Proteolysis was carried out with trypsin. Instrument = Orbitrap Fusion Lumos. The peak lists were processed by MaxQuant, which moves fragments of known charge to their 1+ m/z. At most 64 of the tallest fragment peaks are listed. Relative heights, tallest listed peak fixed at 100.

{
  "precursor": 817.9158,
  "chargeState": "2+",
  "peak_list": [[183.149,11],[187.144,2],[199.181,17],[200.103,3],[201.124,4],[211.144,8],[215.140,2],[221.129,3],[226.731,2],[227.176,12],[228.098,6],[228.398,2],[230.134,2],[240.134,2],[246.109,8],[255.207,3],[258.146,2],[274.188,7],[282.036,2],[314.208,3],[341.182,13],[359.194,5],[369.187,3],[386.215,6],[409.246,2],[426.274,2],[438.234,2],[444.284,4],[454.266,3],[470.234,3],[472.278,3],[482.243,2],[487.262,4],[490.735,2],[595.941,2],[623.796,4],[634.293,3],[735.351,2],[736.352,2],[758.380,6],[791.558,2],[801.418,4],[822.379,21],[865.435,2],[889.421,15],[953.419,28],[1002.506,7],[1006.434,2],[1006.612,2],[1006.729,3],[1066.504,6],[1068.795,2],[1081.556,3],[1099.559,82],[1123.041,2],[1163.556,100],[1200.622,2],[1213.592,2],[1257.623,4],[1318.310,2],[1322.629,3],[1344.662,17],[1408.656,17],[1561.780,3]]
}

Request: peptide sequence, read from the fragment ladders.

For precursor m/z 817.9158 and charge 2+: neutral mass 1633.817 Da.

The y ladder begins at 19.018 (water plus a proton) and is read from the C-terminus:
y(n) 386.215: +367.197 = a gap of unknown composition
y(n) 487.262: +101.047 = T
y(n) 634.293: +147.031 = M(+15.99)
y(n) 735.351: +101.058 = T
y(n) 822.379: +87.028 = S
y(n) 953.419: +131.040 = M
y(n) 1066.504: +113.085 = L/I
y(n) 1163.556: +97.052 = P
y(n) 1408.656: +245.100 = a gap that fits M + N (order open)
From: last y ion; to: whole peptide (MH+); difference: 226.17 = maybe L/I + L/I

The b series is read from the N-terminus and starts from a proton (1.007):
b2 227.176: +226.169 = maybe L/I + L/I
b3 314.208: +87.032 = S
b5 472.278: +158.070 = a gap that fits A + S, or G + T (order open)

These steps get as far as {226.169}S{158.070}PLMSTM(+15.99)T{367.197}, leaving the gaps open. L = Leu or Ile.

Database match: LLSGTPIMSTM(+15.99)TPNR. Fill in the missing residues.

226.169: LL, 226.168 by calculation
158.070: GT, 158.069 by calculation
367.197: PNR, 367.197 by calculation
The whole peptide comes to 1633.817 Da, against 1633.817 measured.

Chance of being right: 0.99
Ion assignments: 386.215 -> y3, 487.262 -> y4, 634.293 -> y5, 735.351 -> y6, 822.379 -> y7, 953.419 -> y8, 1066.504 -> y9, 1163.556 -> y10, 1408.656 -> y13, 227.176 -> b2, 314.208 -> b3, 472.278 -> b5, 369.187 -> y3-NH3, 470.234 -> y4-NH3, 758.380 -> y7-CH4SO, 889.421 -> y8-CH4SO, 1002.506 -> y9-CH4SO, 1099.559 -> y10-CH4SO, 623.796 -> y11-H2O 2+, 1257.623 -> y12-CH4SO, 1344.662 -> y13-CH4SO, 454.266 -> b5-H2O, 199.181 -> a2, 444.284 -> a5, 183.149 -> internal-PI-CO, 201.124 -> internal-LS, 211.144 -> internal-PI, 228.098 -> internal-SGT-H2O, 240.134 -> internal-LSG-H2O, 246.109 -> internal-SGT, 258.146 -> internal-LSG, 359.194 -> internal-LSGT